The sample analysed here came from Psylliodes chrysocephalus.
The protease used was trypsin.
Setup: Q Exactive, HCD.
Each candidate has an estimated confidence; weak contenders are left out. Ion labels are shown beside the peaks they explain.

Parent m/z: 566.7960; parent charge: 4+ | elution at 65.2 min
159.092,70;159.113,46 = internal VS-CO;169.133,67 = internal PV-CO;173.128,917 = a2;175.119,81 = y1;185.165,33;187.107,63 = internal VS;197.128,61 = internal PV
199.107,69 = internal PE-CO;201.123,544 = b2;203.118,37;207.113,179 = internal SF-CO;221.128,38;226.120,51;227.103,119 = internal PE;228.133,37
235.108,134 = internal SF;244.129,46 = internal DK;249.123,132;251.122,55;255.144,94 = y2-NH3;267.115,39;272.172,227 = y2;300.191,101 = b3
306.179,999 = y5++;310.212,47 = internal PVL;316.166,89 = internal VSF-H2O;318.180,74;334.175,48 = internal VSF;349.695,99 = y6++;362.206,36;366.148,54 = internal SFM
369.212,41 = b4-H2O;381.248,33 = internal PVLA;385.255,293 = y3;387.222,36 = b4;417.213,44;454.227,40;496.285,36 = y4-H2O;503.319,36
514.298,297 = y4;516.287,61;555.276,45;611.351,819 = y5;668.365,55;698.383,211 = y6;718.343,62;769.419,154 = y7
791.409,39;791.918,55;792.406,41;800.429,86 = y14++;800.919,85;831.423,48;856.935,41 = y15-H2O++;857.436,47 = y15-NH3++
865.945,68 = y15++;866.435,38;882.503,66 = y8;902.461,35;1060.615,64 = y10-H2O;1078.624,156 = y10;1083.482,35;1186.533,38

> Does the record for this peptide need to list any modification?
No, nothing to report.

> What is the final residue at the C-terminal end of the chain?
Arginine (R)

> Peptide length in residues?
It has 20 residues.

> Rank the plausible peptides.
SLVSFMYDDKPVLASPEIPR
Match probability: 0.99